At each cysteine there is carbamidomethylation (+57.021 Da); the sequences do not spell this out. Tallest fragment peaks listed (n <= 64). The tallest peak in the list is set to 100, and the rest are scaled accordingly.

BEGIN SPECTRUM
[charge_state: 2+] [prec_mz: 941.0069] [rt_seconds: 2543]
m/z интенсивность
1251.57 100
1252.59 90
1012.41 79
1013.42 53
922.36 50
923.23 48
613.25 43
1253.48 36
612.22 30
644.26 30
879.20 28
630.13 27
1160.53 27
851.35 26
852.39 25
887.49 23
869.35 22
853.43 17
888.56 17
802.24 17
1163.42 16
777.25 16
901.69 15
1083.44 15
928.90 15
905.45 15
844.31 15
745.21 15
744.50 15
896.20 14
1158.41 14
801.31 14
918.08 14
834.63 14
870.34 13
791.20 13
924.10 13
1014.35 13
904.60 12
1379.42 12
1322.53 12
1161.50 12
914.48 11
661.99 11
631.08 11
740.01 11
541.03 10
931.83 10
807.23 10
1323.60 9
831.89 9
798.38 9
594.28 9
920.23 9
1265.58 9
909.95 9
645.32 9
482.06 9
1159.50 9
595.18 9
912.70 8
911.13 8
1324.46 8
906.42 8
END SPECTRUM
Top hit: IENTTAPAAPLSAPVATTR
Conf.: probable, 90%
Monoisotopic mass: 1880.0003 Da
Error: -0.6 ppm
Matched intensity: 44%
Bonds covered: 6 of 18
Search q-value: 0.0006
Order not fixed by the main ion series: I1-T5, P7-A8, P10-L11, S12-A13, P14-R19
Fragment assignments: 541.03 -> b5-H2O; 612.22 -> b6-H2O; 630.13 -> b6; 631.08 -> b6 iso1; 644.26 -> y6; 645.32 -> y6 iso1; 798.38 -> b8; 802.24 -> y8; 851.35 -> b9-H2O; 869.35 -> b9; 870.34 -> b9 iso1; 931.83 -> p-H2O²⁺; 1012.41 -> y10; 1013.42 -> y10 iso1; 1083.44 -> y11; 1251.57 -> y13; 1252.59 -> y13 iso1; 1322.53 -> y14; 1323.60 -> y14 iso1

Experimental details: Digest: trypsin. Fragmentation method: CID. MS2 resolution: low (0.5 m/z tolerance).